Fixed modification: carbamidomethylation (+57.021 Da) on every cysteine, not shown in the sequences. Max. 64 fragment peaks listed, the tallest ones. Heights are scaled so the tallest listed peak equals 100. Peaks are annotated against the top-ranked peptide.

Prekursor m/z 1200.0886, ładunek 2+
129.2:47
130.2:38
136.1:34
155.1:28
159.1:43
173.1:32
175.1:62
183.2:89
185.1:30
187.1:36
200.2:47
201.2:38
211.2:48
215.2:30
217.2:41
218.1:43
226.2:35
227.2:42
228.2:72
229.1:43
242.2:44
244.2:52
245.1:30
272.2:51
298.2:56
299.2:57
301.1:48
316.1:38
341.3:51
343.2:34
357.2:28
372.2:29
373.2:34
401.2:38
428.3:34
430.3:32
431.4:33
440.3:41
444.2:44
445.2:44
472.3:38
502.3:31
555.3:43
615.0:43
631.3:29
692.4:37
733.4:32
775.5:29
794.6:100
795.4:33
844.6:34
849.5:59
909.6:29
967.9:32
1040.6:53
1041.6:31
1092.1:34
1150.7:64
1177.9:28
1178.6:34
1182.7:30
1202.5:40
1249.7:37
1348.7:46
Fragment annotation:
* 175.1 = y1
* 401.2 = y3
* 502.3 = y4
* 631.3 = y5
* 849.5 = y7
* 1150.7 = y9
* 1092.1 = y18++
* 217.2 = b2
* 373.2 = b3
* 1249.7 = b11
* 136.1 = imm Y
* 159.1 = imm W
Peptide: TDRLPMSAYVDWDAFETLLR
Estimated confidence: good, 90%
Other contenders: none in contention
Explained intensity: 19%; Protein: NAD(P)H nitroreductase acg (MSMEI_5108, I7G751); Residues: 122-141; Species: Mycolicibacterium smegmatis

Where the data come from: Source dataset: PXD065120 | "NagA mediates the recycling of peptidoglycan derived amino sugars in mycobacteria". The sample was taken from Mycolicibacterium smegmatis. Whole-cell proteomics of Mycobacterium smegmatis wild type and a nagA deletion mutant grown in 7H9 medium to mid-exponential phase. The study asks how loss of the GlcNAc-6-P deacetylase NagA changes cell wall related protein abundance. Sample details: material: whole cells; medium: Middlebrook 7H9; time: mid-exponential phase (OD600 0.8); genotype: wild type. Protein digestion was performed with trypsin. These spectra were measured on Orbitrap Fusion. Low-resolution MS/MS; allow 0.5 m/z on fragment masses.